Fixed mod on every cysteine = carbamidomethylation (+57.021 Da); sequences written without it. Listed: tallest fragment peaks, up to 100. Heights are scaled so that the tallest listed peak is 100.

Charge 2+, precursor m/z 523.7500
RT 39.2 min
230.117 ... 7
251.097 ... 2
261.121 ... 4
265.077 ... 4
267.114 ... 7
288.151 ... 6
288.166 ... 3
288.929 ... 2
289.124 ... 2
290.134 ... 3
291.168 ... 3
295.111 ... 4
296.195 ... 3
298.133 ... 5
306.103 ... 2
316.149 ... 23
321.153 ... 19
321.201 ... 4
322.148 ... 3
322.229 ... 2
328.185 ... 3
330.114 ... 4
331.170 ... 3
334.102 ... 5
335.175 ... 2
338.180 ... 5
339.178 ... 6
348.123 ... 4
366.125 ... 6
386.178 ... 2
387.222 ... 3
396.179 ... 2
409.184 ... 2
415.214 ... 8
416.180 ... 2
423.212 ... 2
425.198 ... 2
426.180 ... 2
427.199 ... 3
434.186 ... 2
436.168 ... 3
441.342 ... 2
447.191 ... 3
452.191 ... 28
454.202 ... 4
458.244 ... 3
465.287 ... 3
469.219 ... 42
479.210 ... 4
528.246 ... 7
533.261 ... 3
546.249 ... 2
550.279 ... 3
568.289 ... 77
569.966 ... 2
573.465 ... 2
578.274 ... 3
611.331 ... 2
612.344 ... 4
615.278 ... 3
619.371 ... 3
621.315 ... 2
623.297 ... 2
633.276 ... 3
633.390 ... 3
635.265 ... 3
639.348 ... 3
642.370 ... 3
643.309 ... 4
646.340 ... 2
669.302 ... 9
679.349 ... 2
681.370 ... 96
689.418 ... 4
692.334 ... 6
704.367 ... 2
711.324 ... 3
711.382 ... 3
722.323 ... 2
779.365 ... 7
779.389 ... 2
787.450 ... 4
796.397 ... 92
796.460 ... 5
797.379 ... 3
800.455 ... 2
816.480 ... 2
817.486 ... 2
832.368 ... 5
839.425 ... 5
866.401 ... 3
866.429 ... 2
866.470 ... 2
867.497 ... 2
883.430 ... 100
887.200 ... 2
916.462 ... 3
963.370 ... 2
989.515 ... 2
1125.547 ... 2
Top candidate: YSDIVMYR
Est. probability: 0.99
Runners-up: nothing close
Mods: none
Chemical formula: C47H71N11O14S
Theoretical neutral mass: 1045.4903 Da
Explained intensity: 68%
Order not fixed by the main ion series: Y7-R8
Peak annotations:
  338.180 y2
  469.219 y3
  568.289 y4
  681.370 y5
  796.397 y6
  883.430 y7
  366.125 b3
  479.210 b4
  578.274 b5
  321.153 y2-NH3
  452.191 y3-NH3
  550.279 y4-H2O
  779.365 y6-NH3
  866.401 y7-NH3
  267.114 int MY-CO
  295.111 int MY
  316.149 int SDI
  328.185 int DIV
  415.214 int SDIV

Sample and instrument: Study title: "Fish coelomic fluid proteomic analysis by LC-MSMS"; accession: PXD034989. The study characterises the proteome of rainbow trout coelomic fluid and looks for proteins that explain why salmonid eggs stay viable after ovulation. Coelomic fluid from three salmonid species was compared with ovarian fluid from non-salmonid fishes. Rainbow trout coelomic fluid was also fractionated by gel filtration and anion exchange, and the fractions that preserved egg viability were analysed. Enzyme used for proteolysis: trypsin. Instrument for these spectra: timsTOF Pro.